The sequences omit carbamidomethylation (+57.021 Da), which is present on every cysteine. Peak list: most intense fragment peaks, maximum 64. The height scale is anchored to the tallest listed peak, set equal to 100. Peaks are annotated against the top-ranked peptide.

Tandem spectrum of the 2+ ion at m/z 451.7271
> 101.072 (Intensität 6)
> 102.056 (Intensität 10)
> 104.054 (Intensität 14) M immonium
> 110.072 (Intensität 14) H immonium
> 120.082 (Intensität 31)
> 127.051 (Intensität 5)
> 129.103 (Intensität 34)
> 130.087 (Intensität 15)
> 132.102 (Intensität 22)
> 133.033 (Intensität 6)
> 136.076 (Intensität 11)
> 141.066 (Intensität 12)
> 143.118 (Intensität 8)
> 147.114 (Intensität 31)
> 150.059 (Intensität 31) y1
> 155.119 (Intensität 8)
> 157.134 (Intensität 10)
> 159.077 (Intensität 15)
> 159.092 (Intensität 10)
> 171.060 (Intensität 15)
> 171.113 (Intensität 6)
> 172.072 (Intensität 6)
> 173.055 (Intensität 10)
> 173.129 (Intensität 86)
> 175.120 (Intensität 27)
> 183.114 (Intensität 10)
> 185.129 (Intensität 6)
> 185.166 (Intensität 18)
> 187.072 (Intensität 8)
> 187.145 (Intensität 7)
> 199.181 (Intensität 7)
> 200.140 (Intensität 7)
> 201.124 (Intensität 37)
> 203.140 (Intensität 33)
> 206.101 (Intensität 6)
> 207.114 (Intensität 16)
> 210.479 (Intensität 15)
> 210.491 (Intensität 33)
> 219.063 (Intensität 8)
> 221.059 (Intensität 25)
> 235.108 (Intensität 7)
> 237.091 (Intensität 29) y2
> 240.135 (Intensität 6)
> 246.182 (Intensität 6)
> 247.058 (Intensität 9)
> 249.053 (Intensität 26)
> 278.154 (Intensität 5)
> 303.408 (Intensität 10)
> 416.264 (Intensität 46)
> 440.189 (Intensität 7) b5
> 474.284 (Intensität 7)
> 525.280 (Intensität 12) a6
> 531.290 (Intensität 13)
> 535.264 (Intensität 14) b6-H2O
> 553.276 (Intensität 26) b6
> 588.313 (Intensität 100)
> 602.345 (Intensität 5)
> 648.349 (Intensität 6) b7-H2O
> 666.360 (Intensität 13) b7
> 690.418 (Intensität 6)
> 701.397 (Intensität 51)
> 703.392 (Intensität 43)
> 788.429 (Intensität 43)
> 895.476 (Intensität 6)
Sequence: HTGSGILSM
Match confidence: likely, 75%
Also possible: none found

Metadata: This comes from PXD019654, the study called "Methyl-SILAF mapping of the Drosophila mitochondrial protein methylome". Species sampled: Drosophila melanogaster. Peptides were generated by digestion with trypsin. The technique used to fragment the peptides was HCD.